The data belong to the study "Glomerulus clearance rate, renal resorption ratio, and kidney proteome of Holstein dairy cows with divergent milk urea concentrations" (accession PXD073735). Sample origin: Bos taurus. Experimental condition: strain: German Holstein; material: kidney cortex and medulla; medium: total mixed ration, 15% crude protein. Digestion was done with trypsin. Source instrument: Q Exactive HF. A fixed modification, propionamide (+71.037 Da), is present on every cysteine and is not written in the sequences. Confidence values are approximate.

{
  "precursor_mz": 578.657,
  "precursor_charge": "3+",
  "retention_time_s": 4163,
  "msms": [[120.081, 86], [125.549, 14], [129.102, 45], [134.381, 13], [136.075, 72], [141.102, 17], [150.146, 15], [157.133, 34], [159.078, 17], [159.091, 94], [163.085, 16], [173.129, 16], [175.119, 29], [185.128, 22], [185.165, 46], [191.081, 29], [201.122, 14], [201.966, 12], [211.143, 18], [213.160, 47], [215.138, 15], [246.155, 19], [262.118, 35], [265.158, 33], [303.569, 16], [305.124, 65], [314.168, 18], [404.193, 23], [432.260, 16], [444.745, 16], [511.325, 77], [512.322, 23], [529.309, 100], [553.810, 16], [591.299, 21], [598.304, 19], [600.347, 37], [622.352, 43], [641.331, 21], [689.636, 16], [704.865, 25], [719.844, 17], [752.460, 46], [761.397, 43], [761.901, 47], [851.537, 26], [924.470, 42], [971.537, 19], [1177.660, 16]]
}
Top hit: VLIQVGYEPLAPTVGR with a sodium ion in place of a proton (+21.982 Da) (unlocalised), probability 0.90
Source protein: Mitochondrial carrier homolog 2 (MTCH2, Q9N285); Residues: 26-41
Identified fragments:
175.119	y1 +R
432.260	y4 +TVG
529.309	y5 +P
265.158	y5²⁺
600.347	y6 +A
591.299	y11²⁺
704.865	y13²⁺ +QV
761.397	y14²⁺ +I
213.160	b2 +VL
924.470	b8
185.165	a2
136.075	immonium Y
761.901	y14²⁺ M+1